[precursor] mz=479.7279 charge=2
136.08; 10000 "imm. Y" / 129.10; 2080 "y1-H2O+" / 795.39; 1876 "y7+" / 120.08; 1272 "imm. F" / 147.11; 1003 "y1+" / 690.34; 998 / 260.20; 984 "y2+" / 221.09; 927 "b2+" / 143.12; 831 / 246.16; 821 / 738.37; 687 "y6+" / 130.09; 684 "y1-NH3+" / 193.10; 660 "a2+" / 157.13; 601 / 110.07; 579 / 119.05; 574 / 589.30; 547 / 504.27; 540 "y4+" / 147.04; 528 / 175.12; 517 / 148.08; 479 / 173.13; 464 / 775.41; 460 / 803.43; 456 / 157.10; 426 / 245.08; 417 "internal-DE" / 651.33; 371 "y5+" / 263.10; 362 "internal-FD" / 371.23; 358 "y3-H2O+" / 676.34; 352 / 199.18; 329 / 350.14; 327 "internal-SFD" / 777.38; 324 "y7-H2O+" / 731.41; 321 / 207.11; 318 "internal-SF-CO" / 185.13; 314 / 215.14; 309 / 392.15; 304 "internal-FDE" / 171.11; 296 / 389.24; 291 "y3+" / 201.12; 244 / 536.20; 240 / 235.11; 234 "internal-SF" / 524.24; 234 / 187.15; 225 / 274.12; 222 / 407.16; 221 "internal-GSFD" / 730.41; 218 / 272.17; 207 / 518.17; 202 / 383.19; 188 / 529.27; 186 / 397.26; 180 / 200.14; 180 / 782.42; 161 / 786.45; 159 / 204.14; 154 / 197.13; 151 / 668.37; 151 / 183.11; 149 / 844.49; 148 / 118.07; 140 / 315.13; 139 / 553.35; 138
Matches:
- YGSFDELK: 99%
Elemental formula: C44H63N9O15
Theoretical neutral mass: 957.4444 Da
Precursor mass error: -3.2 ppm
Explained intensity: 63%
Bond coverage: 7 of 7
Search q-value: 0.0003
Residues the ladder does not order: none

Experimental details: Protein cleavage by trypsin. Spectra were acquired by HCD fragmentation.